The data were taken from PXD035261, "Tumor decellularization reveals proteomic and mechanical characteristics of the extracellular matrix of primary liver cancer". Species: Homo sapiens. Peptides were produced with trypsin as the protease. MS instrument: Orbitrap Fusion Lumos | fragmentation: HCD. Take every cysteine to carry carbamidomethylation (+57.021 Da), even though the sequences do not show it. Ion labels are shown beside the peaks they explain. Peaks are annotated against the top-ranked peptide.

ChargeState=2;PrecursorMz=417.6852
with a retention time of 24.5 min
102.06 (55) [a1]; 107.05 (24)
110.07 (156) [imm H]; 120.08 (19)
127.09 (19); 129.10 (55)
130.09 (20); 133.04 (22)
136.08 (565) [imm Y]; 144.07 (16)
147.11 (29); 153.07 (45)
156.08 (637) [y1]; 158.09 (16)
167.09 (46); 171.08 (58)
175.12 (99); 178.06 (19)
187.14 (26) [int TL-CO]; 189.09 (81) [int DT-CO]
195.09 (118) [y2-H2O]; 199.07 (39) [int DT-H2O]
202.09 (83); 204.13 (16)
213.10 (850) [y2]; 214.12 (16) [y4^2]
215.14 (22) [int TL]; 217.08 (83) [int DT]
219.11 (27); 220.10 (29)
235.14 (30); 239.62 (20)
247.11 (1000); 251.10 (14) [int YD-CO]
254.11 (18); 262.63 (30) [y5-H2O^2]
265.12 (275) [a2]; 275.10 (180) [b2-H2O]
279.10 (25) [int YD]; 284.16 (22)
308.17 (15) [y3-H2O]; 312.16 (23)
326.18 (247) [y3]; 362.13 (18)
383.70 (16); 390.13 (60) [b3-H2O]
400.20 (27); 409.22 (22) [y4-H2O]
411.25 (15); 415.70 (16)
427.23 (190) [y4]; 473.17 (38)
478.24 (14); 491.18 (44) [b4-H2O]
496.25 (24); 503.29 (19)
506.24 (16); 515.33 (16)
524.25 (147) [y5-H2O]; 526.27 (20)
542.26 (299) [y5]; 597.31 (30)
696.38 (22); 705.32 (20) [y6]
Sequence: EYDTLGH (secure)
PTMs: none
Molecular formula: C36H51N9O14
Calculated monoisotopic mass: 833.3555 Da
Error: +0.4 ppm
Matched intensity: 67%
From protein: DnaJ homolog subfamily B member 9 (DNAJB9, Q9UBS3)
Species: Homo sapiens
Neutral mass: 833.356 Da
Residues whose order the peaks leave open: none